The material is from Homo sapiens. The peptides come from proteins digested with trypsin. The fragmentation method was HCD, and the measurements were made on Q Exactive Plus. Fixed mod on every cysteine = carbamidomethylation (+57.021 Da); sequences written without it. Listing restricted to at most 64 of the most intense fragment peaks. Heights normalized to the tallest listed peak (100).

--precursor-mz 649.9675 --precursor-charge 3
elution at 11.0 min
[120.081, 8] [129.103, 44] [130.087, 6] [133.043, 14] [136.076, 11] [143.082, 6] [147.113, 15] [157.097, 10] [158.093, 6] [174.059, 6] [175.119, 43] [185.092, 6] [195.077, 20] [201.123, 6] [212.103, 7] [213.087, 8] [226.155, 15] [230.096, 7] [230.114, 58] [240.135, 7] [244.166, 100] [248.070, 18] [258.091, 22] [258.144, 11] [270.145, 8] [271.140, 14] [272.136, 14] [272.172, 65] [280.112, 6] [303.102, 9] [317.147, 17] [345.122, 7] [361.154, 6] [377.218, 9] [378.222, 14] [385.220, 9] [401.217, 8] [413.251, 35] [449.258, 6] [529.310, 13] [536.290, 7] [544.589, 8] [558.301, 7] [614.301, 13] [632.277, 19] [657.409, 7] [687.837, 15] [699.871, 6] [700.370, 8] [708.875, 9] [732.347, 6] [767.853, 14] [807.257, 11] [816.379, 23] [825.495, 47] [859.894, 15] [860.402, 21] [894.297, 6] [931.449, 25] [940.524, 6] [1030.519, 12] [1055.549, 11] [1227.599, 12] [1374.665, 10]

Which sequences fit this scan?
TQSPCFGDDDPAKKEPR - firm

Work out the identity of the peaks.
ion	m/z
imm F	120.08
imm C(cam)	133.04
int. SP-CO	157.10
y1-NH3	158.09
y1	175.12
int. SP	185.09
b2-H2O	212.10
b2-NH3	213.09
int. PC-CO	230.10
b2	230.11
int. KE-H2O	240.14
int. PC	258.09
int. KE	258.14
y2	272.17
b3	317.15
int. SPC	345.12
y3	401.22
y7(2+)	413.25
y4	529.31
y14(3+)	544.59
y11(2+)	614.30
y5	657.41
y12(2+)	687.84
y13(2+)	767.85
y14(2+)	816.38
y7	825.50
y15(2+)	859.89
y15(2+) 13C	860.40
y8	940.52
y9	1055.55
y11	1227.60
y12	1374.67